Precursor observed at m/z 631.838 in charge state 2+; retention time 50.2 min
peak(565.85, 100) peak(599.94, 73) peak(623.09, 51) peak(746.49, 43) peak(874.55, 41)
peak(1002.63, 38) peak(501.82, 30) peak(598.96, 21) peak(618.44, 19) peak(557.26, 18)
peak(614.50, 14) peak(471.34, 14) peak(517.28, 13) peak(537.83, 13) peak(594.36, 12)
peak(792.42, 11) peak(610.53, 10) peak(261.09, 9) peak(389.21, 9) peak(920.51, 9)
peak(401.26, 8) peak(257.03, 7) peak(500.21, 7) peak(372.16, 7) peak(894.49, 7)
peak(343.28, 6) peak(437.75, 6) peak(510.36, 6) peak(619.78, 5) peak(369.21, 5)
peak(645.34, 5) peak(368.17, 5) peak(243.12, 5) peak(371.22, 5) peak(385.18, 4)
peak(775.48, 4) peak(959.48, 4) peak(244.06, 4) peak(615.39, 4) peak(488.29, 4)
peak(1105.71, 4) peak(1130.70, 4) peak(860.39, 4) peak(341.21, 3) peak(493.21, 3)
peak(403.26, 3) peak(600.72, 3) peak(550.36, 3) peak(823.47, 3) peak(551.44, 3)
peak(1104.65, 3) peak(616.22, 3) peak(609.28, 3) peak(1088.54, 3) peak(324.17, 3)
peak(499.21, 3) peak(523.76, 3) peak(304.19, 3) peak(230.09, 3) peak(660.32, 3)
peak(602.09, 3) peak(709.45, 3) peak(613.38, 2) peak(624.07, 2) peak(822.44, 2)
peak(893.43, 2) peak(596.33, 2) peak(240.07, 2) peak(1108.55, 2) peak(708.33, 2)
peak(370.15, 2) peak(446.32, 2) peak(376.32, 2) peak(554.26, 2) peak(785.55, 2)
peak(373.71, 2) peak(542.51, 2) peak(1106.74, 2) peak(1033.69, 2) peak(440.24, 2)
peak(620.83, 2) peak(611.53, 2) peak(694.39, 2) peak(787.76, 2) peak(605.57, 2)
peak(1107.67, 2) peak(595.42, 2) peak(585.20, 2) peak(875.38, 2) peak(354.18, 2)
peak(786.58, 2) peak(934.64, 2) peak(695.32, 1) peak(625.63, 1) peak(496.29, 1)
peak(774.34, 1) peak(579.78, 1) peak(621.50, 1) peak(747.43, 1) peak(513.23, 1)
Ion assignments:
- 261.09: y2
- 389.21: y3
- 517.28: y4
- 645.34: y5
- 792.42: y6
- 920.51: y7
- 343.28: b1
- 471.34: b2
- 618.44: b3
- 746.49: b4
- 874.55: b5
- 1002.63: b6
- 1130.70: b7
- 243.12: y2-H2O
- 371.22: y3-H2O
- 372.16: y3-NH3
- 500.21: y4-NH3
- 623.09: p-H2O^2
- 747.43: b4+i
- 875.38: b5+i
Potential peptides: {"[TMT6plex]-LQFQQQQN": "near certain, 99%"}
Modifications: a TMT 6/10/11-plex tag on the N-terminus | Theoretical neutral mass: 1261.6618 Da | Matched intensity: 38% | Bond coverage: 7 of 7 | Source protein: Zinc finger CCCH domain-containing protein 14 (ZC3H14, Q6PJT7) | Organism: Homo sapiens | Neutral mass: 1261.661 Da | Stretches of unproven order: none

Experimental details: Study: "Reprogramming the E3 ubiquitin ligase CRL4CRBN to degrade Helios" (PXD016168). The sample is from Homo sapiens. The sample: run type: fraction series; strain: Jurkat; material: cells; health: T-cell acute lymphoblastic leukemia cell line; time: 4 hours; tmt channels: vehicle (DMSO) x3, ALV1 1 µM, ALV2 1 µM; fraction: 15. Enzyme used for proteolysis: trypsin. Measured on Orbitrap Fusion Lumos (CID). Low-resolution MS/MS; allow 0.5 m/z on fragment masses.